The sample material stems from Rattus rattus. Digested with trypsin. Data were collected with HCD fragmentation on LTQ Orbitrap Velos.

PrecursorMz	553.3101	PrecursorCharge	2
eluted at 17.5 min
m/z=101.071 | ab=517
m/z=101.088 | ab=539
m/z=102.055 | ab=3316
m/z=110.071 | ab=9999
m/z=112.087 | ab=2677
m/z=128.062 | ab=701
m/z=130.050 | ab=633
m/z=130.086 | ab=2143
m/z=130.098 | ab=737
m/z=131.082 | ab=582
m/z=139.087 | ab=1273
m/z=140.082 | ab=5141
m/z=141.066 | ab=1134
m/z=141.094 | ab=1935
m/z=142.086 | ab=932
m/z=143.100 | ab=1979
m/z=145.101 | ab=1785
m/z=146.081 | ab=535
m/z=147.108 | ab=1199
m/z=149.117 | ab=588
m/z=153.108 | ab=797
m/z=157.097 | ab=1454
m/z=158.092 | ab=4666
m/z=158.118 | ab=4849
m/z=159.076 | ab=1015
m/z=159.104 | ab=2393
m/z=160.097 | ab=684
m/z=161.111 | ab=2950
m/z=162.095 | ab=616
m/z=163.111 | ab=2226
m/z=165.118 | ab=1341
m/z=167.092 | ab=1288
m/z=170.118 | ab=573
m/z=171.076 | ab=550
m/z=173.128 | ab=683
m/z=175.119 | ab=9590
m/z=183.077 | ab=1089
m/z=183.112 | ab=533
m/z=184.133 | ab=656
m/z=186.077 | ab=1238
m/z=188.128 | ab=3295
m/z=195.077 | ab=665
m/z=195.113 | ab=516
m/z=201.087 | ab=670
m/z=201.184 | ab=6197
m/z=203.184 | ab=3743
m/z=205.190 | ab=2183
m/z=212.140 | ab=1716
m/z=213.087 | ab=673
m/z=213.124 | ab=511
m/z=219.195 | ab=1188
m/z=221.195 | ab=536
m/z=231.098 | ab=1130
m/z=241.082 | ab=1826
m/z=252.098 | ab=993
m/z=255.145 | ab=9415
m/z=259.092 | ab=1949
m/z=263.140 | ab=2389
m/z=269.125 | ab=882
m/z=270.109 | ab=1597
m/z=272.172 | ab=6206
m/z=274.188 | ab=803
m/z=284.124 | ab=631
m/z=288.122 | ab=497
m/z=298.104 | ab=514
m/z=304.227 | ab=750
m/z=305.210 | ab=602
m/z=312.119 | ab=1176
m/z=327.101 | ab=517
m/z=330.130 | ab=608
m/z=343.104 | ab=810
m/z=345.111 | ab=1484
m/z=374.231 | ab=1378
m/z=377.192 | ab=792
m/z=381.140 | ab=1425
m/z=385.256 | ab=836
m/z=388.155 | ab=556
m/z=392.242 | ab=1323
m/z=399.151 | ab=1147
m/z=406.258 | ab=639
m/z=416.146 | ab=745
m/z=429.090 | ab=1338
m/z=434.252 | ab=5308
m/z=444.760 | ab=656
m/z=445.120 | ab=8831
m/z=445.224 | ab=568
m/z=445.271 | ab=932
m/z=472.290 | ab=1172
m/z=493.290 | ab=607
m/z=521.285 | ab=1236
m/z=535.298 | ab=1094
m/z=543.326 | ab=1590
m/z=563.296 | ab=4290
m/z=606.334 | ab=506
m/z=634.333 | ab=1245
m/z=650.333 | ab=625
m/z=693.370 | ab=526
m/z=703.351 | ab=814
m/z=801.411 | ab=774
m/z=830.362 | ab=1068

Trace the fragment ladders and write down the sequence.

Precursor at m/z 553.3101 and 2+, hence neutral mass 1104.606 Da.

y ladder from the C-terminus, baseline water + proton = 19.018:
y1 175.119: +156.101 = R
y2 272.172: +97.053 = P
y3 385.256: +113.084 = L/I
y4 472.290: +87.034 = S
y5 543.326: +71.036 = A
What is left from the last y ion to MH+: 562.29 = perhaps E + E, after taking off the terminal +304.21

The b series goes from the N-terminus, and its starting value is a proton (1.007):
b1 434.252: +433.245 = E with the terminal +304.21
b2 563.296: +129.044 = E
b3 634.333: +71.037 = A

Match: [iTRAQ8plex]-EEASIPR, calculated mass 1104.608 Da. Telling L from I takes more than these masses.

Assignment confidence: 99%
Ion assignments:
m/z 175.119: y1+
m/z 272.172: y2+
m/z 385.256: y3+
m/z 472.290: y4+
m/z 543.326: y5+
m/z 434.252: b1+
m/z 563.296: b2+
m/z 634.333: b3+
m/z 158.092: y1-NH3+
m/z 255.145: y2-NH3+
m/z 703.351: b4-H2O+
m/z 406.258: a1+
m/z 535.298: a2+
m/z 606.334: a3+
m/z 270.109: internal-EAS-H2O
m/z 288.122: internal-EAS
m/z 102.055: immonium E
m/z 112.087: immonium R-NH3
m/z 305.210: cleaved tag